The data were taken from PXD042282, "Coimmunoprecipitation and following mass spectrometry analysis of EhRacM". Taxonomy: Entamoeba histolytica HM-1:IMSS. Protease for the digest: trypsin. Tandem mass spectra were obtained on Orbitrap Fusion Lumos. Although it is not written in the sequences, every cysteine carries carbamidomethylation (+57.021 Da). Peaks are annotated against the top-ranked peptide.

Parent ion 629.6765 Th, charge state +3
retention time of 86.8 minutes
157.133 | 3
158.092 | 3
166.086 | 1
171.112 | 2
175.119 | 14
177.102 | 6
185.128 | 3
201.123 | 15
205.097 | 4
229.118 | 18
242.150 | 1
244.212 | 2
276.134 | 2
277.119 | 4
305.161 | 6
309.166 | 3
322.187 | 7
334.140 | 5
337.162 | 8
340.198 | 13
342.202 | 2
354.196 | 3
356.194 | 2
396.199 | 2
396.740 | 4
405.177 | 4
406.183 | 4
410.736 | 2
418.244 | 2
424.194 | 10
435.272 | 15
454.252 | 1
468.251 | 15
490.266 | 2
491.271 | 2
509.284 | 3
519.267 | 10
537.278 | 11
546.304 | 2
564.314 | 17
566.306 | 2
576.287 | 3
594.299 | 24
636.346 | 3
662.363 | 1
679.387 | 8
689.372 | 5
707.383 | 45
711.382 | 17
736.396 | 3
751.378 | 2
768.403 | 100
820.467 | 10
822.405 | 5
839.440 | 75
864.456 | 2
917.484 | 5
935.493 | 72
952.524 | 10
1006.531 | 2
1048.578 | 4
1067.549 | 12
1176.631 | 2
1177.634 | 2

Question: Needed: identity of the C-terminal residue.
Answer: Arginine, written R.

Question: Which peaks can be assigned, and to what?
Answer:
157.13: internal IA-CO
158.09: y1-NH3
171.11: internal IG
175.12: y1
177.10: internal GF-CO
185.13: internal IA
201.12: internal SI
205.10: internal GF
229.12: internal LD
242.15: internal IAG
276.13: internal AGF
277.12: internal FE
305.16: y2-NH3
309.17: a4
322.19: y2
334.14: internal GFE
337.16: b4
342.20: internal ILD
354.20: b8++
356.19: y5++
396.20: a5
405.18: internal AGFE
406.18: b5-H2O
410.74: b9++
418.24: y3-NH3
424.19: b5
435.27: y3
468.25: b10++
509.28: a6
519.27: b6-H2O
537.28: b6
546.30: y4-H2O
564.31: y4
566.31: a7
576.29: b7-H2O
594.30: b7
679.39: a8
689.37: b8-H2O
707.38: b8
711.38: y5
751.38: y6-NH3
768.40: y6
820.47: b9
839.44: y7
917.48: b10-H2O
935.49: b10
952.52: y8
1048.58: b11
1067.55: y9
1176.63: b13
1177.63: b13 isotope

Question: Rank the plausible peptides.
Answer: AGAHSIGILDIAGFEIFR [almost certain, 99%]

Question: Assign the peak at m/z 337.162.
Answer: mz=337.162; ion=b4; description=the first 4 residues (AGAH), charge 1+

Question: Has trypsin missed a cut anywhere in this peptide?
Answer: No.

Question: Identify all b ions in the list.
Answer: b4, b5, b6, b7, b8, b9, b10, b11 and b13.

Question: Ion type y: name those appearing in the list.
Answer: y1, y2, y3, y4, y5, y6, y7, y8 and y9.